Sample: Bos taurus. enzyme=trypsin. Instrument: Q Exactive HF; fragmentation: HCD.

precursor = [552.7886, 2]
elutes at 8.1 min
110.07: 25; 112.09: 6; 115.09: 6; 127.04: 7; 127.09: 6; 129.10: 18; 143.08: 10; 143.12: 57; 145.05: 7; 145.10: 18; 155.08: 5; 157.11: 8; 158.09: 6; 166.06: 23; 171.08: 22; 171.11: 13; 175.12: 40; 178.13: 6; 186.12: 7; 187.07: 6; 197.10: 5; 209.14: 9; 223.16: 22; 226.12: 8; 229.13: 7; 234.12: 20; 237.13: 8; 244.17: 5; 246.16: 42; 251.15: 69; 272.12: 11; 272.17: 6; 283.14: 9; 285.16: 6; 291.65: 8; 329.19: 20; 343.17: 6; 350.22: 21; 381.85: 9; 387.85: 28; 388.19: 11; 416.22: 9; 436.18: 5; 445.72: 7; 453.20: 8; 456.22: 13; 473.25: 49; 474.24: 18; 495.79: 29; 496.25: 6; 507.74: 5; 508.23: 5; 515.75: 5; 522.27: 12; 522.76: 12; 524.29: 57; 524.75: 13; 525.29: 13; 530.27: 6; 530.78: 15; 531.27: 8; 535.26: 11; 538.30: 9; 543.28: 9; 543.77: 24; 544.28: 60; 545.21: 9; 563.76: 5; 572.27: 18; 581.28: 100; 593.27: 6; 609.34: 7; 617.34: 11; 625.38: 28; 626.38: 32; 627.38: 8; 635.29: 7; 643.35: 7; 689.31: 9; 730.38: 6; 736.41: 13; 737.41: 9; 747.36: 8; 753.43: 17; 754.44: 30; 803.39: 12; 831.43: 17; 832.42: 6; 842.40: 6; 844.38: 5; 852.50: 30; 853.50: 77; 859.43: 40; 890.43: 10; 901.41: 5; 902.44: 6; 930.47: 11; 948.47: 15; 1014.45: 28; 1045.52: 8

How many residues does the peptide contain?
Peptide length = 11 residues.

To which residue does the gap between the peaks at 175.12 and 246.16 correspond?
Observed 71.04, residue mass 71.04, matched to alanine (A).

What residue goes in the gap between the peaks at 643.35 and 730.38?
The residue matching the gap of 87.03 is serine (S), residue mass 87.03.

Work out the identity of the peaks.
y1 +R 175.12 | y2 +A 246.16 | y10 948.47 | b5 473.25 | b6 +G 530.27 | b7 +L 643.35 | b8 +S 730.38 | b9 +E 859.43 | y1-18 157.11 | y1-17 158.09 | y2-17 229.13 | b2-17 197.10 | b5-17 456.22 | b9-17 842.40 | a9 831.43 | parent-17^2 544.28 | imm(R-17) 112.09

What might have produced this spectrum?
RGTGTGLSEAR (prob. 99%)
Likely also present: LHVQPQRPK (2+), giving y2 244.17 | b2 251.15 | b3 350.22 | y5 625.38 | y6 753.43 | y7 852.50